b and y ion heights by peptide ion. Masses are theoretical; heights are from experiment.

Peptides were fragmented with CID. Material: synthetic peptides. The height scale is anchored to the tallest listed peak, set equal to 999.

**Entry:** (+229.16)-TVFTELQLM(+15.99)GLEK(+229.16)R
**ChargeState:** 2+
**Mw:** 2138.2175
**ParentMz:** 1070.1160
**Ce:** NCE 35
|mass/charge|Int.|annotation|
|:-:|:-:|:-:|
|331.218|100|b1|
|430.286|211|b2|
|532.377|999|y2|
|577.355|278|b3|
|661.419|244|y3|
|666.897|67|y9²⁺|
|678.402|166|b4|
|774.503|55|y4|
|781.942|55|y11²⁺|
|807.445|444|b5|
|831.525|477|y5|
|855.477|78|y12²⁺|
|905.011|144|y13²⁺|
|920.529|389|b6|
|978.560|166|y6|
|983.060|144|b13²⁺|
|1048.588|843|b7|
|1091.644|189|y7|
|1161.672|311|b8|
|1219.703|144|y8|
|1308.707|189|b9|
|1332.787|233|y9|
|1365.729|67|b10|
|1461.830|89|y10|
|1478.813|100|b11|
|1562.877|222|y11|
|1607.855|500|b12|
|1709.946|155|y12|
|1809.014|100|y13|
|1965.113|200|b13|
END

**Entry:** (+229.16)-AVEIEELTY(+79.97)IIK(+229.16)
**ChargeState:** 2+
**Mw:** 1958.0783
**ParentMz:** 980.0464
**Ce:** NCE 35
|mass/charge|Int.|annotation|
|:-:|:-:|:-:|
|301.207|140|b1|
|376.276|689|y1|
|400.276|250|b2|
|489.360|320|y2|
|529.318|749|b3|
|530.306|50|y6²⁺|
|602.444|330|y3|
|642.402|450|b4|
|771.445|769|b5|
|829.946|20|y11²⁺|
|845.474|340|y4|
|900.488|999|b6|
|946.521|619|y5|
|1013.572|609|b7|
|1059.605|539|y6|
|1114.619|300|b8|
|1188.648|120|y7|
|1317.690|150|y8|
|1357.649|160|b9|
|1430.775|420|y9|
|1470.733|440|b10|
|1559.817|130|y10|
|1583.817|579|b11|
|1658.885|170|y11|
END

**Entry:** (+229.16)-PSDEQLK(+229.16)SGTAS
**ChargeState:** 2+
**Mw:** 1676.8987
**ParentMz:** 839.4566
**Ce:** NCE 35
|mass/charge|Int.|annotation|
|:-:|:-:|:-:|
|414.255|60|b2|
|510.798|40|y8²⁺|
|529.282|869|b3|
|628.866|539|b7²⁺|
|658.325|180|b4|
|672.382|220|b8²⁺|
|676.349|20|y11²⁺|
|700.893|250|b9²⁺|
|751.417|629|b10²⁺|
|779.446|230|y6|
|786.383|130|b5|
|786.935|999|b11²⁺|
|892.530|90|y7|
|899.467|150|b6|
|1020.589|90|y8|
|1149.631|639|y9|
|1256.725|30|b7|
|1264.658|60|y10|
|1343.757|10|b8|
|1351.690|30|y11|
END

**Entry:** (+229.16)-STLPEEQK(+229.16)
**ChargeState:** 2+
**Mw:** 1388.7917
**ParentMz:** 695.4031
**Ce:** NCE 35
|mass/charge|Int.|annotation|
|:-:|:-:|:-:|
|317.202|70|b1|
|376.276|120|y1|
|418.250|240|b2|
|430.240|20|y5²⁺|
|486.782|30|y6²⁺|
|504.334|220|y2|
|531.334|529|b3|
|628.387|20|b4|
|633.377|160|y3|
|757.429|110|b5|
|762.419|40|y4|
|859.472|999|y5|
|886.472|180|b6|
|972.556|110|y6|
|1014.531|70|b7|
|1073.604|100|y7|
END

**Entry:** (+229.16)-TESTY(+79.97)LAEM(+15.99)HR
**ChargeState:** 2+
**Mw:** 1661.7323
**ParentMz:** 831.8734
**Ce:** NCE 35
|mass/charge|Int.|annotation|
|:-:|:-:|:-:|
|312.178|170|y2|
|330.150|30|y5²⁺|
|331.218|180|b1|
|386.692|30|y6²⁺|
|459.213|460|y3|
|460.260|839|b2|
|508.207|40|y7²⁺|
|547.292|180|b3|
|558.731|60|y8²⁺|
|588.256|270|y4|
|602.247|110|y9²⁺|
|648.340|140|b4|
|659.293|310|y5|
|666.768|90|y10²⁺|
|744.818|200|b10²⁺|
|772.377|470|y6|
|891.370|190|b5|
|1004.454|270|b6|
|1015.407|110|y7|
|1075.491|360|b7|
|1116.454|170|y8|
|1203.486|639|y9|
|1204.534|999|b8|
|1332.529|70|y10|
|1351.569|210|b9|
|1488.628|400|b10|
END

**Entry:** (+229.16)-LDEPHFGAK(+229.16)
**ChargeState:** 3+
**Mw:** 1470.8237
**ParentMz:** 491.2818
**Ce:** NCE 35
|mass/charge|Int.|annotation|
|:-:|:-:|:-:|
|376.276|60|y1|
|411.221|390|b5²⁺|
|443.261|999|y6²⁺|
|447.313|50|y2|
|458.281|160|b2|
|504.334|320|y3|
|507.782|60|y7²⁺|
|513.266|60|b7²⁺|
|548.785|30|b8²⁺|
|587.324|619|b3|
|651.403|300|y4|
|684.377|70|b4|
|821.435|30|b5|
END

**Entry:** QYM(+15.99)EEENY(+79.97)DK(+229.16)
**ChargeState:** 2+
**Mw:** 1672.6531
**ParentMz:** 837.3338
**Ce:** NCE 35
|mass/charge|Int.|annotation|
|:-:|:-:|:-:|
|292.129|40|b2|
|376.276|809|y1|
|439.165|40|b3|
|489.213|20|y5²⁺|
|491.303|999|y2|
|553.734|30|y6²⁺|
|568.207|60|b4|
|618.255|180|y7²⁺|
|691.773|759|y8²⁺|
|697.250|130|b5|
|734.332|779|y3|
|773.305|859|y9²⁺|
|826.292|50|b6|
|848.375|969|y4|
|940.335|60|b7|
|977.418|320|y5|
|1106.460|340|y6|
|1183.365|70|b8|
|1235.503|290|y7|
|1298.392|90|b9|
|1382.538|60|y8|
END

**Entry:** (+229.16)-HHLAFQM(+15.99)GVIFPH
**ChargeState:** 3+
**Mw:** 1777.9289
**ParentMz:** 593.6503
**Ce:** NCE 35
|mass/charge|Int.|annotation|
|:-:|:-:|:-:|
|253.130|390|y2|
|309.190|250|b3²⁺|
|344.708|390|b4²⁺|
|367.229|130|b1|
|400.198|220|y3|
|408.707|30|y7²⁺|
|418.242|140|b5²⁺|
|472.737|40|y8²⁺|
|482.272|440|b6²⁺|
|504.288|270|b2|
|513.282|200|y4|
|546.271|120|y9²⁺|
|555.789|410|b7²⁺|
|581.789|100|y10²⁺|
|584.300|440|b8²⁺|
|612.350|30|y5|
|617.372|150|b3|
|633.834|789|b9²⁺|
|638.331|50|y11²⁺|
|669.372|260|y6|
|688.409|190|b4|
|690.376|999|b10²⁺|
|706.861|50|y12²⁺|
|763.911|789|b11²⁺|
|816.407|200|y7|
|835.478|130|b5|
|944.466|40|y8|
|963.536|40|b6|
|1091.534|50|y9|
|1162.571|70|y10|
END

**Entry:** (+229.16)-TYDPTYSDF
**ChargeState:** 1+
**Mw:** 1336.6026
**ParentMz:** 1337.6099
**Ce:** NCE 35
|mass/charge|Int.|annotation|
|:-:|:-:|:-:|
|494.281|50|b2|
|609.308|999|b3|
|729.309|40|y6|
|807.409|60|b5|
|970.472|130|b6|
|1057.504|110|b7|
|1172.531|599|b8|
END

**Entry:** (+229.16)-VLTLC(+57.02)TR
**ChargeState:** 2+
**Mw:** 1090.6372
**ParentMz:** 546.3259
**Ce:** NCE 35
|mass/charge|Int.|annotation|
|:-:|:-:|:-:|
|175.119|100|y1|
|276.167|70|y2|
|329.239|470|b1|
|436.197|70|y3|
|442.323|420|b2|
|650.329|340|y5|
|656.454|480|b4|
|763.413|999|y6|
|816.485|370|b5|
|917.533|210|b6|
END

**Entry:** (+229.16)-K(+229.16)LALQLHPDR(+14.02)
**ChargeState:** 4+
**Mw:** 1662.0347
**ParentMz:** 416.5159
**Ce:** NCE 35
|mass/charge|Int.|annotation|
|:-:|:-:|:-:|
|189.135|130|y1|
|201.111|50|y3²⁺|
|269.640|90|y4²⁺|
|294.218|20|b1²⁺|
|304.162|20|y2|
|326.182|20|y5²⁺|
|350.760|20|b2²⁺|
|386.278|100|b3²⁺|
|401.214|989|y3|
|442.820|210|b4²⁺|
|492.310|170|b9³⁺|
|506.850|899|b5²⁺|
|538.273|110|y4|
|538.814|40|y9²⁺|
|563.392|999|b6²⁺|
|631.921|40|b7²⁺|
|651.357|30|y5|
END